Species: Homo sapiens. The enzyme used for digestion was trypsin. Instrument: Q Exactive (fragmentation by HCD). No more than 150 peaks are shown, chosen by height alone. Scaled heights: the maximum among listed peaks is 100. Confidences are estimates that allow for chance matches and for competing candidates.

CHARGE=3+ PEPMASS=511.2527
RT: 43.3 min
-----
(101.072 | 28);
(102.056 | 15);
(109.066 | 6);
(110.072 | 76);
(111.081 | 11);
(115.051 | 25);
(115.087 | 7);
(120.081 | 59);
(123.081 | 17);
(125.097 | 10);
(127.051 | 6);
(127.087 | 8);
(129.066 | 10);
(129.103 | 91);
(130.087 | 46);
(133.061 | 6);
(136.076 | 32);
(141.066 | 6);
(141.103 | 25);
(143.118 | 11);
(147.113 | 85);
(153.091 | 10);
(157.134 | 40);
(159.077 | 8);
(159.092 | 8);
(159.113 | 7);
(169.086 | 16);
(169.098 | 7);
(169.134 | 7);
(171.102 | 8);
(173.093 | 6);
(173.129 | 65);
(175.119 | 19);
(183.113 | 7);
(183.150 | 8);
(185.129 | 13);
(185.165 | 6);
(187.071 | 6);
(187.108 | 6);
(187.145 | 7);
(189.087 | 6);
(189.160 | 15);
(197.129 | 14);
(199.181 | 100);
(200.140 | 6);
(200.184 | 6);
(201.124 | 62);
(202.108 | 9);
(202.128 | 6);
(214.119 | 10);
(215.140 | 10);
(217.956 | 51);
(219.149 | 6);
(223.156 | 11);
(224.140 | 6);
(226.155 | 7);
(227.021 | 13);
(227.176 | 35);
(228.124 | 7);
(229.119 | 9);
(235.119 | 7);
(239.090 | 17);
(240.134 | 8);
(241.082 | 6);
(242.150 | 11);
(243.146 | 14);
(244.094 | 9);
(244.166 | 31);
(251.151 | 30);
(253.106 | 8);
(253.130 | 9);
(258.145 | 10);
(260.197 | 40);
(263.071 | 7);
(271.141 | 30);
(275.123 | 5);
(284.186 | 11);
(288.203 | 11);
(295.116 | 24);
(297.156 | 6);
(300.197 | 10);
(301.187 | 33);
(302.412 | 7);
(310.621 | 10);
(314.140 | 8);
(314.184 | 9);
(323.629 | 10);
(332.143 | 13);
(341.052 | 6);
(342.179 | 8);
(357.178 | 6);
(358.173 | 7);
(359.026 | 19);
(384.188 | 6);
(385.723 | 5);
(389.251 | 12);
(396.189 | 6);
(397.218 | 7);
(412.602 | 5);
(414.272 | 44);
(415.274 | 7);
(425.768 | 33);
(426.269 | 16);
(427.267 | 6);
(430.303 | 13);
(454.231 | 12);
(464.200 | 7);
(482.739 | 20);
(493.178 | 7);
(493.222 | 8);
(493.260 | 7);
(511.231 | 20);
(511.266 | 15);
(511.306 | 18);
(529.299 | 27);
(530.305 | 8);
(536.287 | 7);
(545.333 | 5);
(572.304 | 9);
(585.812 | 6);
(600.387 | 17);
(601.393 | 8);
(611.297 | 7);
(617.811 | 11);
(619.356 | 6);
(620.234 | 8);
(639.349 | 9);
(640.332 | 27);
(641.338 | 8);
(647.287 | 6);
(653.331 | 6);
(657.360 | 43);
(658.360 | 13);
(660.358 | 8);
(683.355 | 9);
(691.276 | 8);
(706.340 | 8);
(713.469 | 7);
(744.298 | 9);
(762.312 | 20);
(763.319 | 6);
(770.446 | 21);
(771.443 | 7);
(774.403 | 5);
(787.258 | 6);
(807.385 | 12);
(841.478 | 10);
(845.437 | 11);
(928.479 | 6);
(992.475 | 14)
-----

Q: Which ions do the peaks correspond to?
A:
101.072,Imm-Q
129.103,y1-H2O
130.087,y1-NH3
147.113,y1
226.155,y2-H2O
244.166,y2
253.106,b3++
301.187,y3
310.621,b4++
357.178,internal IQD
358.173,b2
385.723,y7++
414.272,y4
415.274,y4 13C
493.222,b8-H2O++
529.299,y5
530.305,y5 13C
620.234,b4
639.349,y6-H2O
640.332,y6-NH3
641.338,y6-NH3 13C
657.360,y6
658.360,y6 13C
691.276,b5
744.298,b6-H2O
762.312,b6
763.319,b6 13C
770.446,y7
771.443,y7 13C
841.478,y8

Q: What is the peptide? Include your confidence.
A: DK[+114.0429]M[+15.9949]DAAIQDLGPK [99%]

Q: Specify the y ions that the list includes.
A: y1, y2, y3, y4, y5, y6, y7 and y8.

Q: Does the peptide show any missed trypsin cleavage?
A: Zero missed sites.

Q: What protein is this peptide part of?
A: TBC1 domain family member 24 (TBC1D24, Q9ULP9), residues 13 to 25.